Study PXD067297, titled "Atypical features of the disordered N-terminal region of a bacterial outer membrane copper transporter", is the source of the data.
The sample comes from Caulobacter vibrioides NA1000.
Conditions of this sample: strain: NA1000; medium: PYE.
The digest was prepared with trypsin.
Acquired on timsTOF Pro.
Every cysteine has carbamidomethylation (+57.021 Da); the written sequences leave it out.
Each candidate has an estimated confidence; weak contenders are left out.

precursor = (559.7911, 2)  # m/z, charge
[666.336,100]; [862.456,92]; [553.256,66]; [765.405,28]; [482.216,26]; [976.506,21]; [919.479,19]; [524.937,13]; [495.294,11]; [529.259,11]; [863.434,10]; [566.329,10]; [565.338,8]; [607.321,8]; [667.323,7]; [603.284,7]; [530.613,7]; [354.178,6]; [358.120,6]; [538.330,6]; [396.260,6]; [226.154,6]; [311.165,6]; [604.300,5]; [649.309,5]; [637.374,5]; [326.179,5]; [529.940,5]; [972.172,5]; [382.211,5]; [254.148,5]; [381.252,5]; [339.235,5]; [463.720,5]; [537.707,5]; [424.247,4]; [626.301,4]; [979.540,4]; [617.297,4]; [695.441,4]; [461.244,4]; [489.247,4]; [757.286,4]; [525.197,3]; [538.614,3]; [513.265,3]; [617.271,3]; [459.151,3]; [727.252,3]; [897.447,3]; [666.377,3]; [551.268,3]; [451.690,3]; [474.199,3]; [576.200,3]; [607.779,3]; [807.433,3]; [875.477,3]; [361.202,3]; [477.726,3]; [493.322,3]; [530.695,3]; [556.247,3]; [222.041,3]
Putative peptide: AAGGPVLAFCR
Match probability: 0.99
Close rivals: none found
PTMs: only the fixed ones
Molecular formula: C49H79N15O13S
Calculated mass: 1117.5702 Da
Intensity explained: 63%
Bonds covered: 7 of 10
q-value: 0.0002
Source protein: Phosphatase (CCNA_00973, A0A0H3C6T6)
Cleavage: one end was not made by the enzyme
Order not fixed by the main ion series: F9-R11
Peak labels:
[666.336,100] (y(5)); [862.456,92] (y(7)); [553.256,66] (y(4)); [765.405,28] (y(6)); [482.216,26] (y(3)); [976.506,21] (y(9)); [919.479,19] (y(8)); [524.937,13] (unassigned); [495.294,11] (unassigned); [529.259,11] (unassigned); [863.434,10] (unassigned); [566.329,10] (b(7)); [565.338,8] (unassigned); [607.321,8] (unassigned); [667.323,7] (unassigned); [603.284,7] (unassigned); [530.613,7] (unassigned); [354.178,6] (b(5)); [358.120,6] (unassigned); [538.330,6] (a(7)); [396.260,6] (unassigned); [226.154,6] (unassigned); [311.165,6] (unassigned); [604.300,5] (unassigned); [649.309,5] (y(5)-NH3); [637.374,5] (b(8)); [326.179,5] (a(5)); [529.940,5] (unassigned); [972.172,5] (unassigned); [382.211,5] (unassigned); [254.148,5] (internal GPV); [381.252,5] (internal PVLA); [339.235,5] (unassigned); [463.720,5] (unassigned); [537.707,5] (unassigned); [424.247,4] (unassigned); [626.301,4] (unassigned); [979.540,4] (unassigned); [617.297,4] (unassigned); [695.441,4] (unassigned); [461.244,4] (unassigned); [489.247,4] (unassigned); [757.286,4] (unassigned); [525.197,3] (unassigned); [538.614,3] (unassigned); [513.265,3] (unassigned); [617.271,3] (unassigned); [459.151,3] (unassigned); [727.252,3] (unassigned); [897.447,3] (unassigned); [666.377,3] (unassigned); [551.268,3] (unassigned); [451.690,3] (unassigned); [474.199,3] (unassigned); [576.200,3] (unassigned); [607.779,3] (unassigned); [807.433,3] (unassigned); [875.477,3] (unassigned); [361.202,3] (unassigned); [477.726,3] (unassigned); [493.322,3] (unassigned); [530.695,3] (unassigned); [556.247,3] (unassigned); [222.041,3] (unassigned)